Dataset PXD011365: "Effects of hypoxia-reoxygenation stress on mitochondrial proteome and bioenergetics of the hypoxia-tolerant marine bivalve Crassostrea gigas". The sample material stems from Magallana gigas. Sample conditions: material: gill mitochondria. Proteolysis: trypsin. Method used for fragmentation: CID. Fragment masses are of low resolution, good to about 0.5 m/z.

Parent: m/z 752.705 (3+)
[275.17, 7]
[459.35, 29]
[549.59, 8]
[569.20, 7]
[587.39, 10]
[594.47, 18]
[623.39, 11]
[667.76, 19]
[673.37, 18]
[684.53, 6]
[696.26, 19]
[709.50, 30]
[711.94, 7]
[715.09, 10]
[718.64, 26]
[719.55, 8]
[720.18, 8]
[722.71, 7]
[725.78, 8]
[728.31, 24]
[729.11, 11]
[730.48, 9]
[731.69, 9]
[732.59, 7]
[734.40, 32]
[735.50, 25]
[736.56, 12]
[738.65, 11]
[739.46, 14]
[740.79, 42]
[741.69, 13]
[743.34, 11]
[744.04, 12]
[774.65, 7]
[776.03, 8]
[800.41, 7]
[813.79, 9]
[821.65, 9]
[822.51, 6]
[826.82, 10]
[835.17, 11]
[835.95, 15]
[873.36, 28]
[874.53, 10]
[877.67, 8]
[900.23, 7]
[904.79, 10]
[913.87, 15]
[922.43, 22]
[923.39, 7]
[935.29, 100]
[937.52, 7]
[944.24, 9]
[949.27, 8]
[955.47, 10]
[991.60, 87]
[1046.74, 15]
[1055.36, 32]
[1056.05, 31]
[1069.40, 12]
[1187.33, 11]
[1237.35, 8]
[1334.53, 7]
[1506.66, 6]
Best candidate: PGGGM[Oxidation]SGITVAGDAFTAYQALQK [98%]
Mods: oxidation on M5
Elemental formula: C98H154N26O33S
Explained intensity: 53%
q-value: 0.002
Order not shown by the fragments: P1-S6, G7-I8, T9-V10, G12-A14
Ion assignments: 935.29 -> b20^2+, 991.60 -> b21^2+, 1055.36 -> b22^2+, 709.50 -> b16-H2O^2+, 459.35 -> y4, 873.36 -> b10, 718.64 -> b16^2+, 922.43 -> y8, 667.76 -> b15^2+, 673.37 -> b8, 594.47 -> b14^2+, 1046.74 -> b22-H2O^2+, 1069.40 -> y9, 835.17 -> b18^2+, 1187.33 -> b14, 874.53 -> b10 13C, 587.39 -> y5, 821.65 -> y7, 944.24 -> b11, 877.67 -> y17^2+, 923.39 -> y8 13C, 1334.53 -> b15, 569.20 -> y5-H2O, 275.17 -> y2, 1506.66 -> b17